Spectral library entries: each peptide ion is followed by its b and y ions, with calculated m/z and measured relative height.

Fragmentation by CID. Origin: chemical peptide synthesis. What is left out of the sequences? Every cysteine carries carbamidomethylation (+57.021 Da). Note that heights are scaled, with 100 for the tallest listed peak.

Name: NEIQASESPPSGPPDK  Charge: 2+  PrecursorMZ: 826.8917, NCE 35
244.093	2	b2
357.177	13	b3
359.193	1	y3
456.245	8	y4
485.235	5	b4
513.267	8	y5
556.273	15	b5
600.299	2	y6
643.305	6	b6
648.807	5	y13++
697.352	6	y7
705.349	21	y14++
772.347	13	b7
794.404	100	y8
859.379	34	b8
881.436	49	y9
956.432	1	b9
1010.479	17	y10
1097.511	42	y11
1140.517	5	b11
1168.548	33	y12
1197.538	9	b12
1296.607	20	y13
1409.691	3	y14
1506.671	2	b15

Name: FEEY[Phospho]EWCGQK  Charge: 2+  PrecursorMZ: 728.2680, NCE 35
275.171	5	y2
277.118	37	b2
332.193	34	y3
404.176	1	y6++
406.161	16	b3
492.223	58	y4
525.691	2	y7++
590.212	25	y8++
649.191	31	b4
654.734	12	y9++
678.303	80	y5
778.233	27	b5
807.345	44	y6
964.312	22	b6
1050.375	78	y7
1124.343	27	b7
1179.418	100	y8
1181.365	6	b8
1308.460	4	y9
1309.423	24	b9

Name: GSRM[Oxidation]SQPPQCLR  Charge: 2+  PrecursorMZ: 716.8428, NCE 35
288.203	6	y2
301.162	11	b3
385.703	1	y6++
448.197	6	b4
535.229	8	b5
573.245	6	b10++
576.292	7	y4
629.787	10	b11++
644.816	17	y10++
663.288	65	b6
673.345	24	y5
688.332	90	y11++
760.341	4	b7
770.398	100	y6
857.393	3	b8
898.456	14	y7
985.452	24	b9
1132.524	7	y9
1145.483	3	b10
1258.567	11	b11

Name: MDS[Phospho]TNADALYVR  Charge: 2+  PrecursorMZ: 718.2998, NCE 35
247.075	5	b2
274.187	20	y2
404.222	3	y7++
414.073	7	b3
437.251	100	y3
461.243	2	y8++
511.767	7	y9++
515.121	8	b4
550.335	50	y4
595.266	26	y10++
621.372	59	y5
629.164	12	b5
652.780	12	y11++
700.201	95	b6
736.399	52	y6
807.436	31	y7
815.228	17	b7
886.265	7	b8
921.479	38	y8
999.349	11	b9
1022.527	13	y9
1162.412	4	b10
1189.525	8	y10
1261.481	8	b11

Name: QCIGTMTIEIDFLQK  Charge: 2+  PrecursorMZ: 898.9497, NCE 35
289.096	8	b2
388.255	8	y3
402.181	8	b3
535.324	38	y4
619.328	4	y10++
650.351	54	y5
691.290	8	b6
754.905	17	y13++
763.435	54	y6
792.338	4	b7
834.920	25	y14++
892.477	42	y7
1005.562	46	y8
1034.464	8	b9
1106.609	100	y9
1147.549	8	b10
1237.650	46	y10
1262.576	17	b11
1338.697	17	y11
1395.719	50	y12
1409.644	4	b12
1508.803	25	y13

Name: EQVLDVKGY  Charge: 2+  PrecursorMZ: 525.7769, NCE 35
182.081	6	y1
239.103	10	y2
258.108	8	b2
357.177	6	b3
367.198	70	y3
397.226	10	y7++
406.729	2	b7++
435.240	5	b8++
461.256	2	y8++
466.266	50	y4
470.261	3	b4
581.293	100	y5
585.288	3	b5
684.356	4	b6
694.377	61	y6
793.445	30	y7
812.451	2	b7
869.473	3	b8

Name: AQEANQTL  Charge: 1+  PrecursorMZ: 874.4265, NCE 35
329.146	7	b3
361.208	3	y3
400.183	6	b4
475.251	11	y4
514.226	23	b5
546.288	9	y5
642.284	74	b6
675.331	26	y6
743.332	100	b7
803.389	3	y7

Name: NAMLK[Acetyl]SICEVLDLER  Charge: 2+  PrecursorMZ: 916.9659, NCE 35
304.162	17	y2
317.128	8	b3
417.246	14	y3
430.212	9	b4
517.253	1	y8++
532.273	75	y4
594.791	2	b10++
600.317	24	b5
645.357	50	y5
651.333	1	b11++
687.349	5	b6
702.364	4	y11++
744.425	18	y6
758.906	13	y12++
765.389	5	b13++
800.433	10	b7
824.426	20	y13++
829.910	4	b14++
859.944	8	y14++
873.468	24	y7
960.464	6	b8
1033.498	64	y8
1089.507	8	b9
1146.582	22	y9
1188.575	22	b10
1233.614	100	y10
1301.659	29	b11
1403.720	40	y11
1416.686	15	b12
1516.804	18	y12
1529.770	24	b13
1647.844	1	y13
1658.813	13	b14

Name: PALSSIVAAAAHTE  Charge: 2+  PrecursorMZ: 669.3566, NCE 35
249.108	5	y2
282.181	13	b3
369.213	17	b4
386.167	20	y3
441.738	2	y9++
456.245	10	b5
457.204	18	y4
528.241	44	y5
528.770	9	y11++
545.306	20	b12++
569.329	29	b6
595.830	44	b13++
599.278	48	y6
620.830	1	y13++
739.435	17	b8
769.384	100	y8
810.472	23	b9
881.509	14	b10
882.468	35	y9
952.546	16	b11
969.500	28	y10
1056.532	33	y11
1089.605	10	b12
1169.616	21	y12
1190.653	1	b13
1240.653	3	y13

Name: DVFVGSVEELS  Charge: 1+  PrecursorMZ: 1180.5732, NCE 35
518.261	1	b5
605.293	2	b6
704.361	5	b7
720.341	3	y7
819.409	4	y8
833.404	7	b8
962.447	29	b9
966.478	8	y9
1075.531	100	b10

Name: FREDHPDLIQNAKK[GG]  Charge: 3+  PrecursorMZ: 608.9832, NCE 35
261.156	16	y1
304.177	1	b2
343.156	9	b5++
351.698	2	y5++
389.251	8	y2
391.683	1	b6++
408.240	2	y6++
433.219	2	b3
449.196	93	b7++
460.288	9	y3
464.782	1	y7++
505.738	47	b8++
522.296	2	y8++
548.246	33	b4
562.280	37	b9++
570.822	57	y9++
574.331	26	y4
626.309	20	b10++
639.352	4	y10++
683.331	13	b11++
685.305	100	b5
696.865	3	y11++
702.389	25	y5
718.849	10	b12++
761.386	2	y12++
782.897	11	b13++
815.473	39	y6
839.437	1	y13++
897.385	3	b7
928.557	11	y7
1010.469	4	b8
1043.584	2	y8
1123.553	4	b9
1140.637	2	y9

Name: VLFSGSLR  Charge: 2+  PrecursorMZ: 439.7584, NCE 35
213.160	35	b2
333.682	8	y6++
360.228	8	b3
375.235	2	y3
390.224	2	y7++
432.257	11	y4
447.260	2	b4
519.289	18	y5
666.357	100	y6
779.441	2	y7